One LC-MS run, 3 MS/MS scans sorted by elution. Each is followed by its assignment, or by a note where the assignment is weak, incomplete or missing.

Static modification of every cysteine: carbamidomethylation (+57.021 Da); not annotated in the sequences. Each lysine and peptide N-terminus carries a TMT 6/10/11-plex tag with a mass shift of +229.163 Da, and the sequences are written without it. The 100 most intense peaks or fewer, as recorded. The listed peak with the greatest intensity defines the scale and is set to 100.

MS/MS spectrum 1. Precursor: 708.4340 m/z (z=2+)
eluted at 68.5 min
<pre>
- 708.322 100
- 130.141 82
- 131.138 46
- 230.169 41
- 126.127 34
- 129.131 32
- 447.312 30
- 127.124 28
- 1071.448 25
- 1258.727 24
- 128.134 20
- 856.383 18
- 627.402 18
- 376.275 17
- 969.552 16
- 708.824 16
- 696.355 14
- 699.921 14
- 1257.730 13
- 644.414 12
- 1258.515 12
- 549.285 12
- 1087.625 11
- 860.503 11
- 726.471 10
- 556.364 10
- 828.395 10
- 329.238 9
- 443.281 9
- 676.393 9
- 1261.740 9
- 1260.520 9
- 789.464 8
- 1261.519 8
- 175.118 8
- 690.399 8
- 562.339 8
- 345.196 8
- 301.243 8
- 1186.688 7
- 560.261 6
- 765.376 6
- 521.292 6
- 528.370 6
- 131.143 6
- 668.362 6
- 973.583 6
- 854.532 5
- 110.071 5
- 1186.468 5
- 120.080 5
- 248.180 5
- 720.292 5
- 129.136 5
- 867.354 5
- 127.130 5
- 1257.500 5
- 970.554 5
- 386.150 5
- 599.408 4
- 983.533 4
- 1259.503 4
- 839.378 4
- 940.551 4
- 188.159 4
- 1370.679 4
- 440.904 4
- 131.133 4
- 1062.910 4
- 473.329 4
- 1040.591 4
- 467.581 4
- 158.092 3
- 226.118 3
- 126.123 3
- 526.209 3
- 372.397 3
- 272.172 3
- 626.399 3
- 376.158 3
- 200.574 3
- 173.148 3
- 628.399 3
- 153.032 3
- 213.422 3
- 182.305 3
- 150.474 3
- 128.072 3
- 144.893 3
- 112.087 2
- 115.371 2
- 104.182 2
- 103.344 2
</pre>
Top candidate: NVLIDANAK (prob. 30%) or VNLIDANAK (prob. 5%)
Ion assignments for the first candidate: tag reporter 126.12, tag reporter 126.13, tag reporter 127.12, tag reporter 127.13, tag reporter 128.13, tag reporter 129.13, tag reporter 129.14, tag reporter 130.14, tag reporter 131.13, tag reporter 131.14, tag reporter 131.14, cleaved tag 230.17, y(1) 376.28, b(2) 443.28, y(2) 447.31, a(3) 528.37, b(3) 556.36, prec-17^2 699.92, y(6) 860.50, b(7) 969.55, b(7)+i 970.55, y(7) 973.58, b(8) 1040.59

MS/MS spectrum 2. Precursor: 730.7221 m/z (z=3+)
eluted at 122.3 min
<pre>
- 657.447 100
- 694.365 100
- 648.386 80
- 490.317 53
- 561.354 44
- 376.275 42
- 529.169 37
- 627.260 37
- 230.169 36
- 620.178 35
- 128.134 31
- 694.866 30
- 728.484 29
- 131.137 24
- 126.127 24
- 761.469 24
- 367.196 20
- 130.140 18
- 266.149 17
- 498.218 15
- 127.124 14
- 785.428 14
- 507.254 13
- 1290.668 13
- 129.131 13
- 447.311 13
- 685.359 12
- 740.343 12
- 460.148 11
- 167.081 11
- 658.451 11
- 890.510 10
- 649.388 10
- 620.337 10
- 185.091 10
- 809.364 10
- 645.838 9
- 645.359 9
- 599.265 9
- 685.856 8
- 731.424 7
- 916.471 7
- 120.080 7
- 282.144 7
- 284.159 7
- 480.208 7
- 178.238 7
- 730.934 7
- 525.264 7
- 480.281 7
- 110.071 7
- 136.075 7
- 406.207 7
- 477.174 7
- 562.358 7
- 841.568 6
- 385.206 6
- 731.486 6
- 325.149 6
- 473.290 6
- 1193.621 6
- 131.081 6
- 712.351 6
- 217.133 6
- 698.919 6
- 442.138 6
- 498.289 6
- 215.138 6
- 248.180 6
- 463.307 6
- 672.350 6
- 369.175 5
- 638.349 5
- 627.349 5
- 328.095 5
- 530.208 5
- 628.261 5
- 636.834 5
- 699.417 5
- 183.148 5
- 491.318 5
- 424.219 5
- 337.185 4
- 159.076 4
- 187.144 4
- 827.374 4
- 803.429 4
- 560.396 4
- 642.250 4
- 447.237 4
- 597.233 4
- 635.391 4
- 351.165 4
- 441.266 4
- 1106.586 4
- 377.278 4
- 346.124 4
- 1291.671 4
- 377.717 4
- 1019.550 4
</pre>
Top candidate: no peptide assigned

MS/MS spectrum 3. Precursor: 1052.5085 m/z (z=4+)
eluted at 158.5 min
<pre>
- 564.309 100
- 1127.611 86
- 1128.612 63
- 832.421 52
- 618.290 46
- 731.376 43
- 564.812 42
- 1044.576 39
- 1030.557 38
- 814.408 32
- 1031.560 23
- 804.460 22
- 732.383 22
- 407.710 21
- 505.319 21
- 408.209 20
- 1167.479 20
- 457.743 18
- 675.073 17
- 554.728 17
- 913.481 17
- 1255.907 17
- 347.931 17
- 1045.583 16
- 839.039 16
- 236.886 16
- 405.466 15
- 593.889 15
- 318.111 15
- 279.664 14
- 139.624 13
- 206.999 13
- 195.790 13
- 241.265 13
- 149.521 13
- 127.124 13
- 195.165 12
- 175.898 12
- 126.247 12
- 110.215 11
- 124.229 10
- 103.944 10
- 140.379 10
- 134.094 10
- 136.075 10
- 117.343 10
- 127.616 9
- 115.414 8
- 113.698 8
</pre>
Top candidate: no reliable match

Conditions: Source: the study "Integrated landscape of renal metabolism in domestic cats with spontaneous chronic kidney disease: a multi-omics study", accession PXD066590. The sample was sourced from Felis catus. Sample details: material: kidney cortex. The sample was digested using trypsin. MS instrument: Orbitrap Fusion Lumos.